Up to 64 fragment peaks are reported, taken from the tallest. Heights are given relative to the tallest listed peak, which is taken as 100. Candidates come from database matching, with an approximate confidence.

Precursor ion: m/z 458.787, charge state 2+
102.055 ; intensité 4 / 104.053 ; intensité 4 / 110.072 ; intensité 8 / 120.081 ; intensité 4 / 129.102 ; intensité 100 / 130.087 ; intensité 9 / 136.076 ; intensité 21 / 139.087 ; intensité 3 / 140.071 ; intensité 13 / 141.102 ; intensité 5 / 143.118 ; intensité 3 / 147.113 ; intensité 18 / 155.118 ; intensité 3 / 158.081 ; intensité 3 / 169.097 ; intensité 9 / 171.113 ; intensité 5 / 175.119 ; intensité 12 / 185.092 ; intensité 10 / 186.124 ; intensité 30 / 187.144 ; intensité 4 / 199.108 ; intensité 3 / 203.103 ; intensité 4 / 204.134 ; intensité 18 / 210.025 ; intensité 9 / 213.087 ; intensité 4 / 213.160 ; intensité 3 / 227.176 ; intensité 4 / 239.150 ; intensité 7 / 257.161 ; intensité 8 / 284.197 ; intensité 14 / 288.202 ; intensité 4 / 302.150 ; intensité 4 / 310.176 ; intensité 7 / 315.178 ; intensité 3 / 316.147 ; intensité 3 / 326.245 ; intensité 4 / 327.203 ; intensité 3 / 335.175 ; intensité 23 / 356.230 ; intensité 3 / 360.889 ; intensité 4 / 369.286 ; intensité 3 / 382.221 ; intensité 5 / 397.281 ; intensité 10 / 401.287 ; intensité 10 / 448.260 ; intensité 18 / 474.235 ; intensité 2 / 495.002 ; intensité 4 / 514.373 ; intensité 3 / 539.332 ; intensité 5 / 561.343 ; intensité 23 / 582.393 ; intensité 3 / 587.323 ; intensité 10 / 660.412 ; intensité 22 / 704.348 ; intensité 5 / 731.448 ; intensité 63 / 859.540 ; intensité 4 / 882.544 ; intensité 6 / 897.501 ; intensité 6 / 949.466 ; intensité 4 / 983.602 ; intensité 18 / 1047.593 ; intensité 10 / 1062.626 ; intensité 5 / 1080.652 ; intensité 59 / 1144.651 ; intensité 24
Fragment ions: 147.11 = y1, 204.13 = y2, 335.18 = y3, 448.26 = y4, 561.34 = y5, 660.41 = y6, 731.45 = y7, 859.54 = y8, 186.12 = b2, 257.16 = b3, 356.23 = b4, 582.39 = b6, 129.10 = y1-H2O, 130.09 = y1-NH3, 169.10 = b2-NH3, 239.15 = b3-H2O, 284.20 = int. AVL, 326.25 = int. VLL, 397.28 = int. AVLL, 104.05 = M immonium
Top hit: GKAVLLMGK
Chance of being right: 0.99
Explained intensity: 54% | Source protein: Ribosomal protein L10, putative (ACA1_271380, L8GPQ3) | Taxon: Acanthamoeba castellanii

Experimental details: The sample was taken from Acanthamoeba castellanii str. Neff. Proteomic identification of cyst wall proteins of Acanthamoeba castellanii from purified mature cyst walls. Biological replicates were digested in solution or in gel with trypsin or chymotrypsin and analysed by LC-MS/MS to identify lectin families. Sample details: strain: Neff; material: purified mature cyst walls. Digestion: trypsin.